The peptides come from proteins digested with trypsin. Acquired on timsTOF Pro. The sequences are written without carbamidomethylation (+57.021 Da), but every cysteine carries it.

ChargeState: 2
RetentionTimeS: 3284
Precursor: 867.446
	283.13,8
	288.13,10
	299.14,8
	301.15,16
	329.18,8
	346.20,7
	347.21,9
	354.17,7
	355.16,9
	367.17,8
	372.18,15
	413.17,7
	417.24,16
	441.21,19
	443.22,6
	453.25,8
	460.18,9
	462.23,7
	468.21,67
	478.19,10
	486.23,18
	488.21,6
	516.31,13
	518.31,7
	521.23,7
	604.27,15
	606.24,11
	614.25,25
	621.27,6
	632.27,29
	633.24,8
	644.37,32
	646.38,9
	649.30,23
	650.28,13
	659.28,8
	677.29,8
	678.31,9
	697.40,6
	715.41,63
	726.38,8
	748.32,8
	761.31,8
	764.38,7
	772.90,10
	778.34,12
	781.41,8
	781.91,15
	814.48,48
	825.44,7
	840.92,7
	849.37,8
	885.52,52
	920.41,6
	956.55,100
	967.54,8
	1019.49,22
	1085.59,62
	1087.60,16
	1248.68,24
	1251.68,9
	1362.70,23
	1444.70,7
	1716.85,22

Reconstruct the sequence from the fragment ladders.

A precursor at m/z 867.446 with charge 2+ means a neutral mass of 1732.877 Da.

y series (read from the C-terminus; start 19.018, water plus a proton):
y? 346.20: +327.18 = a gap, not read here
y? 417.24: +71.04 = A
y? 516.31: +99.07 = V
y? 644.37: +128.06 = Q
y? 715.41: +71.04 = A
y? 814.48: +99.07 = V
y? 885.52: +71.04 = A
y? 956.55: +71.03 = A
y? 1085.59: +129.04 = E
y? 1362.70: +277.11 = maybe N + Y; order not shown
MH+ exceeds the last y ion by 371.18, corresponding to a gap, not read here

b series, read from the N-terminus, starting from a proton (1.007):
b? 301.15: +300.14 = a gap, not read here
b? 372.18: +71.03 = A
b? 486.23: +114.05 = N
b? 649.30: +163.07 = Y
b? 778.34: +129.04 = E
b? 849.37: +71.03 = A
b? 920.41: +71.04 = A
b? 1019.49: +99.08 = V

Together the steps give [gap 300.14]ANYEAAVAQVA[gap 327.18], with each open stretch written as its mass.

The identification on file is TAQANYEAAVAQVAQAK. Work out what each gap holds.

Gap 300.14 -> TAQ (300.143)
Gap 327.18 -> QAK (327.191)
The peptide's calculated mass is 1732.874 Da.

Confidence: firm
Peak identities:
- y3, 346.20
- y4, 417.24
- y5, 516.31
- y6, 644.37
- y7, 715.41
- y8, 814.48
- y9, 885.52
- y10, 956.55
- y11, 1085.59
- y12, 1248.68
- y13, 1362.70
- y15 2+, 781.41
- b3, 301.15
- b4, 372.18
- b5, 486.23
- b6, 649.30
- b7, 778.34
- b8, 849.37
- b9, 920.41
- b10, 1019.49
- y3-NH3, 329.18
- y15-NH3 2+, 772.90
- b3-H2O, 283.13
- b4-H2O, 354.17
- b4-NH3, 355.16
- b6-NH3, 632.27
- b7-NH3, 761.31
- internal ANYE, 478.19
- y15 2+ iso1, 781.91